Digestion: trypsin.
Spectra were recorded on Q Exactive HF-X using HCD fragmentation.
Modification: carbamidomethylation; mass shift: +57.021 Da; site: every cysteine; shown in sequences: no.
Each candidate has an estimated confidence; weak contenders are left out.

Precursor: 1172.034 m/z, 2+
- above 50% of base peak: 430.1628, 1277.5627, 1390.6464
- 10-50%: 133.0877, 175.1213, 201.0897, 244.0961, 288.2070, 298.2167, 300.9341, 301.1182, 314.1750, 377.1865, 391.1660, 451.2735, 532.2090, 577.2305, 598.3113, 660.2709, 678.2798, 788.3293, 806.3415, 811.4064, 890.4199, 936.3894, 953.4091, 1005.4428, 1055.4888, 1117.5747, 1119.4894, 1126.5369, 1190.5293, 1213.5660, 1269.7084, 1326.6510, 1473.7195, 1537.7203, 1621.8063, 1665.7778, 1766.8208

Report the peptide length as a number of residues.
19 amino acid residues.

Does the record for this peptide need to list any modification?
Yes. The peptide carries the following: oxidation on M16.

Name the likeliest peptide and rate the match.
DANEFTQFLSANDYEM(ox)YIR
Estimated confidence: near certain

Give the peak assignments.
y1+ +R (175.1213), y2+ +I (288.2070), y3+ +Y (451.2735), y4+ +M(ox) (598.3113), y6+ +YE (890.4199), y7+ +D (1005.4428), y8+ +N (1119.4894), y9+ +A (1190.5293), y10+ +S (1277.5627), y11+ +L (1390.6464), y12+ +F (1537.7203), y13+ +Q (1665.7778), y14+ +T (1766.8208), b3+ +DAN (301.1182), b4+ +E (430.1628), b5+ +F (577.2305), b6+ +T (678.2798), b7+ +Q (806.3415), b8+ +F (953.4091), y8-CH4SO+ (1055.4888), y9-CH4SO+ (1126.5369), y10-CH4SO+ (1213.5660), y11-CH4SO+ (1326.6510), y12-CH4SO+ (1473.7195), b6-H2O+ (660.2709), b7-H2O+ (788.3293), b8-NH3+ (936.3894), int NE (244.0961), int FTQ (377.1865), int NEF (391.1660)